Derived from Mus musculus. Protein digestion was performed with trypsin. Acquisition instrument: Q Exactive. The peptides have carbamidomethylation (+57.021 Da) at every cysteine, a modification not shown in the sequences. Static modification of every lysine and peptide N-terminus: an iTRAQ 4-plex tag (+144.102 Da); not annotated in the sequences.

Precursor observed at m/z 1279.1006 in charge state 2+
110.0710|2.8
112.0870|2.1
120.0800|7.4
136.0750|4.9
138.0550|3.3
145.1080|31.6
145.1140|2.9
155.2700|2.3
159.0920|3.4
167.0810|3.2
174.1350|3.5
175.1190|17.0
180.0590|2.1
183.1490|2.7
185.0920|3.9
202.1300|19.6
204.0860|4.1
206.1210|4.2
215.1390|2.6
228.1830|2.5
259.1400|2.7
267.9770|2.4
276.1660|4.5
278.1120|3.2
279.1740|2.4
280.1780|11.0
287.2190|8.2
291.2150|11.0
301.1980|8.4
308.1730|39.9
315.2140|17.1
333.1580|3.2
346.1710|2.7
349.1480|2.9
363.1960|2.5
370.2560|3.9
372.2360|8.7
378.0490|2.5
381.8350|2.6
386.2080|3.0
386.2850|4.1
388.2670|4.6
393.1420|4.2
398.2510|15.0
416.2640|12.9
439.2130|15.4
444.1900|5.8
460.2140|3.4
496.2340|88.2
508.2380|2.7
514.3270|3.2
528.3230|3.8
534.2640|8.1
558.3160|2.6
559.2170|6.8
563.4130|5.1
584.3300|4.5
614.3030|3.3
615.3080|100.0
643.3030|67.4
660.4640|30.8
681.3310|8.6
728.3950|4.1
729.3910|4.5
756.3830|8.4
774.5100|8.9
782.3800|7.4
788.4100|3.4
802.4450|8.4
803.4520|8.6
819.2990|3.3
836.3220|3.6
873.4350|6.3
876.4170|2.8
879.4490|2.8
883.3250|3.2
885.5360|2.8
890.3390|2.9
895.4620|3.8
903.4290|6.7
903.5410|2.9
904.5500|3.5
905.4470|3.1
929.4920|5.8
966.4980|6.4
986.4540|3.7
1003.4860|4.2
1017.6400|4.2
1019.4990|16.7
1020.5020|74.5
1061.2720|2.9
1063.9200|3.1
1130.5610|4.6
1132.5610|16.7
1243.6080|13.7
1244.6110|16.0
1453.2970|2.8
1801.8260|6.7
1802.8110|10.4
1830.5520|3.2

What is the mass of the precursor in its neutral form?
2556.187 Da = 2 × (m/z − 1.00728).

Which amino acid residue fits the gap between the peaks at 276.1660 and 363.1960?
Delta = 87.0300; match: serine (S) (residue mass 87.0320).

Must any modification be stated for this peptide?
No, none to report.

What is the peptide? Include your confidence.
YMGFIPSMQDNYALTFGNSTR (0.99)

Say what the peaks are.
m/z 112.0870: immonium R-NH3
m/z 120.0800: immonium F
m/z 136.0750: immonium Y
m/z 145.1080: cleaved tag
m/z 175.1190: y1
m/z 259.1400: y2-NH3
m/z 276.1660: y2
m/z 280.1780: a1
m/z 308.1730: b1
m/z 346.1710: y3-NH3
m/z 349.1480: int NYA
m/z 363.1960: y3
m/z 393.1420: int DNY
m/z 439.2130: b2
m/z 444.1900: int PSMQ
m/z 460.2140: y4-NH3
m/z 496.2340: b3
m/z 534.2640: y5
m/z 559.2170: int PSMQD
m/z 615.3080: a4
m/z 643.3030: b4
m/z 681.3310: y6
m/z 728.3950: a5
m/z 756.3830: b5
m/z 782.3800: y7
m/z 895.4620: y8
m/z 966.4980: y9
m/z 1243.6080: y11
m/z 1244.6110: y11 M+1
m/z 1801.8260: y16

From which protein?
Ciliary microtubule inner protein 2A (Cimip2a, Q9D4K5), residues 285 to 305.